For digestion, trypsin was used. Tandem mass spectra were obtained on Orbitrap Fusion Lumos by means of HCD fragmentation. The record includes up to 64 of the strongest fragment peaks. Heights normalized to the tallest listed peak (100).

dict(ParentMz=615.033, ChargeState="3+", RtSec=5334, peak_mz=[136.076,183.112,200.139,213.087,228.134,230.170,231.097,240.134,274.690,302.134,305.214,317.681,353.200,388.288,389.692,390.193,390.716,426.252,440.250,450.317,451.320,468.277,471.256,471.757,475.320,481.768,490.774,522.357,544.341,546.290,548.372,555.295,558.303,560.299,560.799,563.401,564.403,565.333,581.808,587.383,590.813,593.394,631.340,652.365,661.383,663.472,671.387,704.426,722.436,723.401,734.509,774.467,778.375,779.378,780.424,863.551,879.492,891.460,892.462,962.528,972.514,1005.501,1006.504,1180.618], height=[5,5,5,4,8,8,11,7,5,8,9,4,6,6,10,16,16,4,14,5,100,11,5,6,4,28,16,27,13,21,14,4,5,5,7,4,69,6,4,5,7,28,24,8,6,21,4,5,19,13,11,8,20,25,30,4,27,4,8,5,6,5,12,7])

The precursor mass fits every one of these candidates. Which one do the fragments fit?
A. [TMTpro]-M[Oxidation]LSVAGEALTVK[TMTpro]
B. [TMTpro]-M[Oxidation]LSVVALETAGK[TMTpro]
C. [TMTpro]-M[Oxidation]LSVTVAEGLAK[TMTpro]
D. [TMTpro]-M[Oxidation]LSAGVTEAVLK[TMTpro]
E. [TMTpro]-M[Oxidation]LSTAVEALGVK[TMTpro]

Choice D, [TMTpro]-M[Oxidation]LSAGVTEAVLK[TMTpro]. Matched fragment ions of the b and y series: 4 for A, 3 for B, 4 for C, 11 for D and 3 for E.

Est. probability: 99%
Peaks accounted for: y1 +K[TMTpro] 451.320, y2 +L 564.403, y3 +V 663.472, y4 +A 734.509, y5 +E 863.551, b2 +[TMTpro]-M[Oxidation]L 565.333, b3 +S 652.365, b4 +A 723.401, b5 +G 780.424, b6 +V 879.492, b9 +TEA 1180.618, b7-H2O 962.528, int(AGV) 228.134, int(TEA) 302.134, tag ion 305.214